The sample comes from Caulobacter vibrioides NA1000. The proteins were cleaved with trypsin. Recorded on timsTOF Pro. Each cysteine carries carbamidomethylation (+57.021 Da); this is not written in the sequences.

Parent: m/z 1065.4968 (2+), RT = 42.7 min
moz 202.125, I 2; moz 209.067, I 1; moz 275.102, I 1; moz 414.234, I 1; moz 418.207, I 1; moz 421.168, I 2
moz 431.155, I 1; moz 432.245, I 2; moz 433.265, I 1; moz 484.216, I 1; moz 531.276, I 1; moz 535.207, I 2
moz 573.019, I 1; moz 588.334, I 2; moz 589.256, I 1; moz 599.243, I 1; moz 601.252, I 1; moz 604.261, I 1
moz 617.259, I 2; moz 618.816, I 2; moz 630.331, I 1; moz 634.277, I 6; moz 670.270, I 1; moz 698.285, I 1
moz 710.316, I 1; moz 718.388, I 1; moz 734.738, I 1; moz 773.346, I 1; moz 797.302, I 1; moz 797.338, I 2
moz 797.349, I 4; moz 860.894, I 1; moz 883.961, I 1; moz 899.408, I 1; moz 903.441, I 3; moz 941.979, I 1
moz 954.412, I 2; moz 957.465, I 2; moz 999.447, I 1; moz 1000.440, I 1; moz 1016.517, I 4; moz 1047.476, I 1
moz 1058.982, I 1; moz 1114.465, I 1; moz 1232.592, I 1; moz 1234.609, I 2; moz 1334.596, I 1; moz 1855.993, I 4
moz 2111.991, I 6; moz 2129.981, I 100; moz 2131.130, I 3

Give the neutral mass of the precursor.
Applying (m/z − 1.00728) × 2 yields 2128.979 Da.

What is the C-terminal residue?
K (lysine).

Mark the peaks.
* 432.245 = y4
* 588.334 = y6
* 903.441 = y9
* 1016.517 = y10
* 1232.592 = y12
* 957.465 = y18++
* 421.168 = b4
* 535.207 = b5
* 634.277 = b6
* 797.349 = b7
* 999.447 = b9
* 1114.465 = b10
* 414.234 = y4-H2O
* 617.259 = b6-NH3
* 2129.981 = precursor

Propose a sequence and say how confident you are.
SEGFNVYTTDLGEEGVDLGK
Confidence in the match: 99%

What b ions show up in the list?
b4, b5, b6, b7, b9 and b10.

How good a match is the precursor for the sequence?
Referenced to the computed m/z of 1065.4973, the error is -0.5 ppm.

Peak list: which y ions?
y4, y6, y9, y10, y12 and y18.